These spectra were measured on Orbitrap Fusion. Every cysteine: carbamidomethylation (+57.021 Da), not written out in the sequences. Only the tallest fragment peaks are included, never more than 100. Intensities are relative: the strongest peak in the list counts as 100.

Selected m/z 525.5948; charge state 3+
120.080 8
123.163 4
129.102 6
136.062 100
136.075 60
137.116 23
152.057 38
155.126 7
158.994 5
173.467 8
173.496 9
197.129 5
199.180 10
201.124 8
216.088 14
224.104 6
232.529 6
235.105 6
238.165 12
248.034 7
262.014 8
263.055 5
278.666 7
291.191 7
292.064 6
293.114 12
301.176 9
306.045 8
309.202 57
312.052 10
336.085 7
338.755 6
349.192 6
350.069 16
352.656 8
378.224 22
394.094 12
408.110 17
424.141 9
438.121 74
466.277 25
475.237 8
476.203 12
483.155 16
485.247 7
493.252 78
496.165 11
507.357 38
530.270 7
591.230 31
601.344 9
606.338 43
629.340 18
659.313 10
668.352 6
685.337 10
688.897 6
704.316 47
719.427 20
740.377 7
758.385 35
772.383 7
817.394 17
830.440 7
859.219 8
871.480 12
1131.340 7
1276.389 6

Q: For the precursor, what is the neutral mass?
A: It comes to 1573.763 Da, via (m/z − 1.00728) × 3.

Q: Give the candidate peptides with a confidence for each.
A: TK(+8.01)EVYELLDS(+79.97)PGK(+8.01)
ID confidence: high

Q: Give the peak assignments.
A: 136.075 is imm. Y, 137.116 is y1-H2O, 155.126 is y1, 238.165 is b2, 291.191 is y3-H2O, 293.114 is YE internal, 309.202 is y3, 349.192 is b3-H2O, 352.656 is y6²⁺, 378.224 is y4-H3PO4, 466.277 is b4, 476.203 is y4, 493.252 is y5-H3PO4, 591.230 is y5, 601.344 is a5, 606.338 is y6-H3PO4, 629.340 is b5, 704.316 is y6, 719.427 is y7-H3PO4, 740.377 is b6-H2O, 758.385 is b6, 817.394 is y7, 871.480 is b7

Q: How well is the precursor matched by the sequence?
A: Calculated m/z 525.5943 implies an error of +0.9 ppm.

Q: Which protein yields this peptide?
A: Bifunctional phosphoribosylaminoimidazole carboxylase/phosphoribosylaminoimidazole succinocarboxamide synthetase (PAICS, P22234), residues 18 to 30.

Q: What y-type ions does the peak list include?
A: y1, y3, y4, y5, y6 and y7.

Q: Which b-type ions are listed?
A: b2, b4, b5, b6 and b7.